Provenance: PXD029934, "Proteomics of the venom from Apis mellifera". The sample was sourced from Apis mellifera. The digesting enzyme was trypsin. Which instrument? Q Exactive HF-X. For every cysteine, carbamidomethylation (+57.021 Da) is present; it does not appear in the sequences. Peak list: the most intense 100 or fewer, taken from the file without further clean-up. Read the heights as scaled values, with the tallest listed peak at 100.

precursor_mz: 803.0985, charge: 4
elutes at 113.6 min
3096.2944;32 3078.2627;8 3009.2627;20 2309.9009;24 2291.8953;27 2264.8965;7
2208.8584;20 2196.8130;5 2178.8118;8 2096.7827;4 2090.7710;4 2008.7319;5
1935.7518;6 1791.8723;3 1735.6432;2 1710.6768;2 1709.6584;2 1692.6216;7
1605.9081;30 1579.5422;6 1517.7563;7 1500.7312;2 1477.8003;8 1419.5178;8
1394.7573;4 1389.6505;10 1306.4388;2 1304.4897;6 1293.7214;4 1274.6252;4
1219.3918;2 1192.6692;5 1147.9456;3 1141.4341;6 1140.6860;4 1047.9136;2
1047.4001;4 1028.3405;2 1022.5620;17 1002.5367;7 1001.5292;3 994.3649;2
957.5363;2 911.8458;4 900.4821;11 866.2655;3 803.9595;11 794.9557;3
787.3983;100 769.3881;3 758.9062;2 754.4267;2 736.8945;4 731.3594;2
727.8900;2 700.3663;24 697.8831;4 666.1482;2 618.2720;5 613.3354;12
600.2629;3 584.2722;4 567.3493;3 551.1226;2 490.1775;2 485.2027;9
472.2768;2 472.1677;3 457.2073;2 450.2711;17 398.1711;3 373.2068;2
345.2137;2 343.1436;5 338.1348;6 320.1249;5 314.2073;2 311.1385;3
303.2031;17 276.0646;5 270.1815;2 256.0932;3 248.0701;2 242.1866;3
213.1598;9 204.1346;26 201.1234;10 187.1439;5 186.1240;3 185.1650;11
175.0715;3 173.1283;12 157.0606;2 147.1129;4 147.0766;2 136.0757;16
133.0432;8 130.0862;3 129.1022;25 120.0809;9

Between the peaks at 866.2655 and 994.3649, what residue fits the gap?
The step is 128.0994; lysine (K) has residue mass 128.0950 and matches it.

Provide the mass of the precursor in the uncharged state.
3208.365 Da [(m/z − 1.00728) × 4].

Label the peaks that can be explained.
y1: 147.1129
y2: 204.1346
y3: 303.2031
y4: 450.2711
y5: 613.3354
y6: 700.3663
y7: 787.3983
y8: 900.4821
y9: 1001.5292
y12: 1274.6252
y13: 1389.6505
y14: 1517.7563
y25: 3009.2627
y26: 3096.2944
b2: 201.1234
b7: 866.2655
b8: 994.3649
b9: 1141.4341
b10: 1304.4897
b11: 1419.5178
b12: 1579.5422
b13: 1692.6216
b15: 1935.7518
b18: 2208.8584
b19: 2309.9009
y1-H2O: 129.1022
y1-NH3: 130.0862
y2-H2O: 186.1240
y7-H2O: 769.3881
y14-NH3: 1500.7312
y26-H2O: 3078.2627
b3-H2O: 343.1436
b19-H2O: 2291.8953
a2: 173.1283
internal SS-CO: 147.0766
internal SS-H2O: 157.0606
internal SS: 175.0715
internal LK: 242.1866
internal SC: 248.0701
internal CD: 276.0646
internal FY: 311.1385
internal SSY-H2O: 320.1249
internal SSY: 338.1348
internal SYF: 398.1711
internal SSYF: 485.2027
internal CDCD: 551.1226
Imm-F: 120.0809
Imm-C(cam): 133.0432
Imm-Y: 136.0757

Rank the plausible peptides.
LSCDCDDKFYDCLKN(deam)SADTISSYFVGK (prob. 95%)

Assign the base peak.
For m/z 787.3983, the assignment is y7: the last 7 residues (SSYFVGK), charge 1+.

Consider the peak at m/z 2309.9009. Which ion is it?
At m/z 2309.9009 the ion is b19, which denotes the first 19 residues (LSCDCDDKFYDCLKNSADT), charge 1+.

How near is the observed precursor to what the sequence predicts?
Calculated m/z: 803.0992; error: -0.8 ppm.